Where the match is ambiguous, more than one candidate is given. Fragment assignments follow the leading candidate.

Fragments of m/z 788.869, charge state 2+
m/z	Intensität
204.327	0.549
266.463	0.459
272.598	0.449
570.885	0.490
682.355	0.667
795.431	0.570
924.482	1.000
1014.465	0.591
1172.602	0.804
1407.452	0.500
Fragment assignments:
y6+	682.355
y7+	795.431
y8+	924.482
y10+	1172.602
Interpretation: GEAM[+15.9949]TFELTSTAFR
ID confidence: 0.90
Also possible: none
Elemental formula: C68H105N17O24S | Share of listed intensity explained: 50% | Bond coverage: 4 of 13 | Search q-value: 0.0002 | From protein: YbhB/YbcL family Raf kinase inhibitor-like protein (CT0600, Q8KET2) | Location: 30-43 | Protein's organism: Chlorobaculum tepidum | Neutral mass: 1575.723 Da

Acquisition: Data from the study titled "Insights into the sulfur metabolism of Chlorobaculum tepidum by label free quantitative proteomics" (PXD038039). Organism of origin: Chlorobaculum tepidum TLS. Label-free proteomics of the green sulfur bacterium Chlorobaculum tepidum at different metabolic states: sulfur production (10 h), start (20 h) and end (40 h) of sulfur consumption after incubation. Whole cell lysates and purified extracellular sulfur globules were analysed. Sample details: material: extracellular sulfur globules; time: 20 hours post incubation. The digest was prepared with trypsin. Fragmented by HCD.